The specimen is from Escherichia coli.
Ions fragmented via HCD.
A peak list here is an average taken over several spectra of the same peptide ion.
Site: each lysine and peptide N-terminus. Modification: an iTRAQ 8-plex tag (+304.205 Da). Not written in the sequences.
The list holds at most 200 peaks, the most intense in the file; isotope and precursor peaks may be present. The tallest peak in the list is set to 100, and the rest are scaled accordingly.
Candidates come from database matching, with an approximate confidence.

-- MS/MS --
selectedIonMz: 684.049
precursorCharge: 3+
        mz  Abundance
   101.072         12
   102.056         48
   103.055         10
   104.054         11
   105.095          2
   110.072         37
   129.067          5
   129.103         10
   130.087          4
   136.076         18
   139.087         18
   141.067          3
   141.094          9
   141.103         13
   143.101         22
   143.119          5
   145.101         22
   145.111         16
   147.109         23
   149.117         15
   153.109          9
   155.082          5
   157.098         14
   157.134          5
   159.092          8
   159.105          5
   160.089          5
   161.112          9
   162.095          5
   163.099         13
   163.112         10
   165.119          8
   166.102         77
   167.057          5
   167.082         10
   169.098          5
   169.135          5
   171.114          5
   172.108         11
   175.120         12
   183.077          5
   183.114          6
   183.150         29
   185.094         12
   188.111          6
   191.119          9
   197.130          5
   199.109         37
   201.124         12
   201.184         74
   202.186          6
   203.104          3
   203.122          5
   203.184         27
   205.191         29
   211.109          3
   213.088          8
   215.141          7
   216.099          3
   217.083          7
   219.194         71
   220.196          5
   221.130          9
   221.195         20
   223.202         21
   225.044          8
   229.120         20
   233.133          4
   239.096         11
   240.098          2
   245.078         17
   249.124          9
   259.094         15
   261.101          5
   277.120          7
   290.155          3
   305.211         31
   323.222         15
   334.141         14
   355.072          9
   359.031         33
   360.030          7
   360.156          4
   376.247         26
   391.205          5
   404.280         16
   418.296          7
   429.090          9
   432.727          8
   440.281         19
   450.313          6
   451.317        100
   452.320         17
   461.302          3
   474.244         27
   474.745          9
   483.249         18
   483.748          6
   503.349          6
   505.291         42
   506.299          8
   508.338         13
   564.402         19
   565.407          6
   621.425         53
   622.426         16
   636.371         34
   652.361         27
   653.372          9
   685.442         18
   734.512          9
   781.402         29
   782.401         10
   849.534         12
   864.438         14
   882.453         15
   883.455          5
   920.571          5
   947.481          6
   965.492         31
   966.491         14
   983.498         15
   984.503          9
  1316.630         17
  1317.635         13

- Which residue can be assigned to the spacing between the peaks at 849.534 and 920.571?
  Gap 71.037: alanine (A), residue mass 71.037.

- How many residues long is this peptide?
  13 residues in total.

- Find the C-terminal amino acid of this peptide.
  K (lysine).

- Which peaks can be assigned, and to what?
  451.317: y1
564.402: y2
621.425: y3
734.512: y4
849.534: y5
920.571: y6
376.247: b1
505.291: b2
652.361: b3
781.402: b4
882.453: b5
983.498: b6
1316.630: b9
864.438: b5-H2O
965.492: b6-H2O
334.141: FAD internal
102.056: imm. E
305.211: tag ion
452.320: y1+i
506.299: b2+i
565.407: y2+i
622.426: y3+i
653.372: b3+i
782.401: b4+i
883.455: b5+i
966.491: b6-H2O+i
984.503: b6+i
1317.635: b9+i

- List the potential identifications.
  AEFETTFADLGLK (prob. 0.99)

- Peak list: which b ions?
  b1, b2, b3, b4, b5, b6 and b9.

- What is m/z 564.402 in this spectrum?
  Ion y2 is the peak at m/z 564.402: the last 2 residues (LK), charge 1+.

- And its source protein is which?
  ATP-dependent RNA helicase DeaD (deaD, P0A9P6), residues 2 to 14.

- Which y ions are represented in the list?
  y1, y2, y3, y4, y5 and y6.